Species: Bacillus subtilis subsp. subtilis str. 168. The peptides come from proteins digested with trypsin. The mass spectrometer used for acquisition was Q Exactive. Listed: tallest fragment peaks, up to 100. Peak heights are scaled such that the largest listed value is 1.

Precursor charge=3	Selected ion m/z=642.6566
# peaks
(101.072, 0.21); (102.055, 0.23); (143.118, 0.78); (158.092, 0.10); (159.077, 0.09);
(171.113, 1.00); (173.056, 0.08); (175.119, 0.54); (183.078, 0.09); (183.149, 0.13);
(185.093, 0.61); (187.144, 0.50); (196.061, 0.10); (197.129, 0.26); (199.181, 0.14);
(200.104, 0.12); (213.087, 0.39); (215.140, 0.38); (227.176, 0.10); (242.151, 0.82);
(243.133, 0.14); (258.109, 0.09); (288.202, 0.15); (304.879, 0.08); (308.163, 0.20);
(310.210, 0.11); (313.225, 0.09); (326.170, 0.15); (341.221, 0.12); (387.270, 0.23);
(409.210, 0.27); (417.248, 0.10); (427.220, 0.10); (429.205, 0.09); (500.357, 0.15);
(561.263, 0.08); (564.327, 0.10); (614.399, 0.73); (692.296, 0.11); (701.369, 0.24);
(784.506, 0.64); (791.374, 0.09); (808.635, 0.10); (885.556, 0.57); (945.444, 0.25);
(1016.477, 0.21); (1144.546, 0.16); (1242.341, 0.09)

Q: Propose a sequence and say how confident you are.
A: DPLTIIEQAEDHFIER (0.99)

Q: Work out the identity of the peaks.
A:
| m/z | ion |
|---|---|
| 185.09 | a2 |
| 175.12 | y1 |
| 213.09 | b2 |
| 409.21 | b4-H2O |
| 945.44 | y7 |
| 701.37 | y5 |
| 102.06 | immonium E |
| 101.07 | immonium Q |
| 1016.48 | y8 |
| 308.16 | b3-H2O |
| 1144.55 | y9 |
| 326.17 | b3 |
| 417.25 | y3 |
| 427.22 | b4 |
| 158.09 | y1-NH3 |